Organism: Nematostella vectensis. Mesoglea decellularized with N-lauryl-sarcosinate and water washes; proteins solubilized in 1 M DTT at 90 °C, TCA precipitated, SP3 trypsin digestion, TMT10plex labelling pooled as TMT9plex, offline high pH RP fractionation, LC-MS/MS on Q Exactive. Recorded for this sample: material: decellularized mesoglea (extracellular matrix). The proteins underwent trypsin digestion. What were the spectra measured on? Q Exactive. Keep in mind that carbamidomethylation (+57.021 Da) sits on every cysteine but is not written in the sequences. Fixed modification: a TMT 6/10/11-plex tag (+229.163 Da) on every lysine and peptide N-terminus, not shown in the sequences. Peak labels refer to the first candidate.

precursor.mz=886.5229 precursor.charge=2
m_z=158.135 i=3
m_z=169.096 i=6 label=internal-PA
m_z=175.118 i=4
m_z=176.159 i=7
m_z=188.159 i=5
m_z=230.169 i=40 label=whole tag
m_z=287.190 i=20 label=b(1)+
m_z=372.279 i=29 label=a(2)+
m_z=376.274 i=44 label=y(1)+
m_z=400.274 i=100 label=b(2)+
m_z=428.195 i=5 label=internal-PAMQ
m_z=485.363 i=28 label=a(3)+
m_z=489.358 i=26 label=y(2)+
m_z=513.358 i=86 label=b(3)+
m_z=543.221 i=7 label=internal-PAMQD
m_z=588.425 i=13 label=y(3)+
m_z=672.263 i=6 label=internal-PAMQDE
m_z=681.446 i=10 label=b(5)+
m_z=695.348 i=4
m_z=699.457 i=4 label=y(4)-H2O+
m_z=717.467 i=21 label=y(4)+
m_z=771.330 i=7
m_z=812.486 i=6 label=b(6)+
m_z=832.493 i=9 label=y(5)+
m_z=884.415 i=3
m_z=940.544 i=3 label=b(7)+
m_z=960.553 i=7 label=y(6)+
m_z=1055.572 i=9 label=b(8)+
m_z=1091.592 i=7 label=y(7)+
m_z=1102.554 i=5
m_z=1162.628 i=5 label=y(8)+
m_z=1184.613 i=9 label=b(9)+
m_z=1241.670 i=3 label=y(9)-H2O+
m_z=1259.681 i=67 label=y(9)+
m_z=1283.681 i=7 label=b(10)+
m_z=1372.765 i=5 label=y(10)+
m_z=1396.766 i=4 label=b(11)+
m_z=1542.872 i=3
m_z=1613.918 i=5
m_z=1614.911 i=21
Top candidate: GLIPAMQDEVIK [high, 99%]
Mods: only the fixed ones; Elemental formula: C74[13C]8H140N16[15N]2O22S; Error: -0.4 ppm; Share of listed intensity explained: 90%; Bond coverage: 11 of 11; From protein: EF-hand domain-containing protein (NEMVEDRAFT_v1g247152, A7SSK5); Location: 144-155; Taxon: Nematostella vectensis; Measured neutral mass: 1771.031 Da